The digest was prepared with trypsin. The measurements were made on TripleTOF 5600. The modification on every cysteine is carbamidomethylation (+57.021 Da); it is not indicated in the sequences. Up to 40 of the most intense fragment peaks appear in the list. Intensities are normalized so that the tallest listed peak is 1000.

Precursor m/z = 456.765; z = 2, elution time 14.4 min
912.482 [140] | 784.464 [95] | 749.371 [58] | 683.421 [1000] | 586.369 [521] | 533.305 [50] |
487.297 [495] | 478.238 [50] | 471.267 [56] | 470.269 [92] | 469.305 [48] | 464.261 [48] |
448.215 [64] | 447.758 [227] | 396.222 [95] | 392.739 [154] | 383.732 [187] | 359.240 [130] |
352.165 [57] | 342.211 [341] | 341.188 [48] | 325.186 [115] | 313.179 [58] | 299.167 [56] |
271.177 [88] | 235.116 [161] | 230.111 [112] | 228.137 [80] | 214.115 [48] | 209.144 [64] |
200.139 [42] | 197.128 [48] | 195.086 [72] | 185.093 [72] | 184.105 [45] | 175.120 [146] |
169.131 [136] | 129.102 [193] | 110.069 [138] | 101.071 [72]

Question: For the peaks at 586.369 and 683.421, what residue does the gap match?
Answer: Observed difference: 97.052. Matching residue: proline (P). Residue mass: 97.053.

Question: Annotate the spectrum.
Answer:
ion	m/z
y1 +R	175.120
y3 +AL	359.240
y4 +Q	487.297
y5 +V	586.369
y6 +P	683.421
y6^2	342.211
y7 +T	784.464
y7^2	392.739
b3 +GAT	230.111
y2-17	271.177
y4-17	470.269
y7-18^2	383.732
a2	101.071
precursor-18^2	447.758
int(PV-28)	169.131
int(PV)	197.128
int(PVQ)	325.186
int(PVQA)	396.222

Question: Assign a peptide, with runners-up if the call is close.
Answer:
1) GATPVQALR (confidence 0.99)

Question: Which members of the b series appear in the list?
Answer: b3.

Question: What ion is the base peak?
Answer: The ion y6 gives the peak at m/z 683.421; it corresponds to the last 6 residues (PVQALR), charge 1+.

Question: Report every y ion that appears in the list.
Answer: y1, y3, y4, y5, y6 and y7.

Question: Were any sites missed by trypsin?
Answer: No missed cleavages.